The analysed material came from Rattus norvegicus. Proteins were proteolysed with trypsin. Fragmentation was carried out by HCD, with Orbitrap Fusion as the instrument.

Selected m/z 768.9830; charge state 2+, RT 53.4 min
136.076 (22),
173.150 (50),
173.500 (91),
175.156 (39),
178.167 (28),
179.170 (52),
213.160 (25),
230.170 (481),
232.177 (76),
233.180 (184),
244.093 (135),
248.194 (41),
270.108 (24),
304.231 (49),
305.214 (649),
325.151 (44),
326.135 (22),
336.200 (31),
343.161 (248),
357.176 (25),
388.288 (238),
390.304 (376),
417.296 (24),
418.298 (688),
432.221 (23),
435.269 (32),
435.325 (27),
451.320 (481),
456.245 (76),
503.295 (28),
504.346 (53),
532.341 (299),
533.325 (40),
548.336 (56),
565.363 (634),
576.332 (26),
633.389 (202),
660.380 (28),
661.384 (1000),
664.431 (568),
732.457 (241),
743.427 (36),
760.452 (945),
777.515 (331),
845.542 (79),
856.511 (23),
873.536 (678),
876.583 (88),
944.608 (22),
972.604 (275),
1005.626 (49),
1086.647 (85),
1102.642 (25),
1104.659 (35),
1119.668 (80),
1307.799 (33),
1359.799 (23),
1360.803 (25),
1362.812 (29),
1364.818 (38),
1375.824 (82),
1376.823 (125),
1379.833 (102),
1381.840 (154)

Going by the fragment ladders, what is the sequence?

The precursor has m/z 768.9830 and charge 2+, which gives a neutral mass of 1535.951 Da.

In the y series, reading runs from the C-terminus and begins at water plus a proton (19.018):
y1 451.320: +432.302 = K(+304.21)
y2 565.363: +114.043 = N
y3 664.431: +99.068 = V
y4 777.515: +113.084 = L/I
y5 876.583: +99.068 = V
y6 1005.626: +129.043 = E
y7 1119.668: +114.042 = N
Last y -> MH+ (whole peptide): 417.29 = L/I with the terminal +304.21

We read the b series from the N-terminus, starting from a proton (1.007):
b1 418.298: +417.291 = L/I with the terminal +304.21
b2 532.341: +114.043 = N
b3 661.384: +129.043 = E
b4 760.452: +99.068 = V
b5 873.536: +113.084 = L/I
b6 972.604: +99.068 = V
b7 1086.647: +114.043 = N
Step from the final b ion to the whole peptide (MH+ - H2O): 432.30 = K(+304.21)

Sequence matched: (tmtpro)-LNEVIVNK(tmtpro) (theoretical mass 1535.953 Da). The mass differences alone cannot distinguish L from I.

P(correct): 0.99
Peak identities: 213.160 internal-VI, 244.093 internal-NE, 305.214 whole tag, 325.151 internal-NEV-H2O, 343.161 internal-NEV, 390.304 a1, 418.298 b1, 451.320 y1, 456.245 internal-NEVI, 504.346 a2, 532.341 b2, 548.336 y2-NH3, 565.363 y2, 633.389 a3, 661.384 b3, 664.431 y3, 732.457 a4, 743.427 b4-NH3, 760.452 b4, 777.515 y4, 845.542 a5, 856.511 b5-NH3, 873.536 b5, 876.583 y5, 944.608 a6, 972.604 b6, 1005.626 y6, 1086.647 b7, 1102.642 y7-NH3, 1119.668 y7